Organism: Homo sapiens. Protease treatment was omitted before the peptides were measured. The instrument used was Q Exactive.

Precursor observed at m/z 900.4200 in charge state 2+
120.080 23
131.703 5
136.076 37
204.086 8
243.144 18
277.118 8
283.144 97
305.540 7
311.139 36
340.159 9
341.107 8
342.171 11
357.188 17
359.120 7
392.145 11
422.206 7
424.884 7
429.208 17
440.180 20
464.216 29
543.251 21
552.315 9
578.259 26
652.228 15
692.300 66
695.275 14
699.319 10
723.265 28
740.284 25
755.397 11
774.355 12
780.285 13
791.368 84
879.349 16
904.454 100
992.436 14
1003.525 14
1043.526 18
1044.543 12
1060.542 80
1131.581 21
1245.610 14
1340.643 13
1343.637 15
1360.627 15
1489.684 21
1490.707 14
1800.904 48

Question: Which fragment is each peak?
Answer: 904.45 y8, 283.14 a2, 791.37 y7, 1060.54 y10, 692.30 y6, 136.08 immonium Y, 311.14 b2, 464.22 y4, 723.27 b6-NH3, 578.26 y5, 740.28 b6, 120.08 immonium F, 1131.58 y11, 1489.68 y14, 440.18 b3, 1043.53 y10-NH3, 243.14 internal-NK, 357.19 internal-NNK, 429.21 internal-NKGE, 879.35 b8-NH3, 652.23 b5-NH3, 992.44 b9-NH3, 1245.61 y12, 1003.53 y9, 780.29 b7-NH3, 392.15 internal-FED, 277.12 internal-FE, 341.11 internal-EDN-H2O, 359.12 internal-EDN

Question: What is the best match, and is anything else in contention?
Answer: YFEDNAGVIVNNKGEM (confidence 0.99)

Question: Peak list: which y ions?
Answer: y4, y5, y6, y7, y8, y9, y10, y11, y12 and y14.

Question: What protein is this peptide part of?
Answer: Large ribosomal subunit protein uL14 (RPL23, P62829), residues 97 to 112.

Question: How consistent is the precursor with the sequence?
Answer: Error +3.2 ppm vs. calculated m/z 900.4171.

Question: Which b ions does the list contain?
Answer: b2, b3 and b6.